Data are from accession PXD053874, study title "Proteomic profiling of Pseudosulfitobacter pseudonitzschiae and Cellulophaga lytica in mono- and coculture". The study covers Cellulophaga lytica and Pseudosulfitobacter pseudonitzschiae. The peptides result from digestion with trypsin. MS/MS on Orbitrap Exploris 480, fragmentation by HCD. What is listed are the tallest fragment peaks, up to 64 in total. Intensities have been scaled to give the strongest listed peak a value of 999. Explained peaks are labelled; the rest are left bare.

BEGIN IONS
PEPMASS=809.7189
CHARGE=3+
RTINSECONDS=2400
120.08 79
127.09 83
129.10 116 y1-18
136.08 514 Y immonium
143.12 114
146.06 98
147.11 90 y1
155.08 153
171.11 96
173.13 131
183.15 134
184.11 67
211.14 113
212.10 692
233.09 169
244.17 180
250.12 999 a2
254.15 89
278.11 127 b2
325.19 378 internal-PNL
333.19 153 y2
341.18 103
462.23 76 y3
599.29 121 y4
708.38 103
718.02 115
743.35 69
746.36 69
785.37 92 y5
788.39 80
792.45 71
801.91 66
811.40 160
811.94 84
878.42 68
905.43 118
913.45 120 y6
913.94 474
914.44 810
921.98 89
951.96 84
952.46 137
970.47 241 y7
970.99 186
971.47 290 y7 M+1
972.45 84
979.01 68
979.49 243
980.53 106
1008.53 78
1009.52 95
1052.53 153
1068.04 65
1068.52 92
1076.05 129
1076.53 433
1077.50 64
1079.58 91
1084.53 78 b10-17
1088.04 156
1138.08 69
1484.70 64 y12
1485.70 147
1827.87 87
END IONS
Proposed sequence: NYPNLPLMGTENLGQWHEWK
Reliability: 90%
Chemical formula: C111H159N29O31S
Intensity explained: 32%
Bond coverage: 9 of 19
From protein: Beta-galactosidase (Celly_0405, F0RIB4)
Protein positions: 535-554
Taxon: Cellulophaga lytica
Observed mass: 2426.135 Da
Residues whose order the peaks leave open: N1-Y2, P3-M8, G9-L13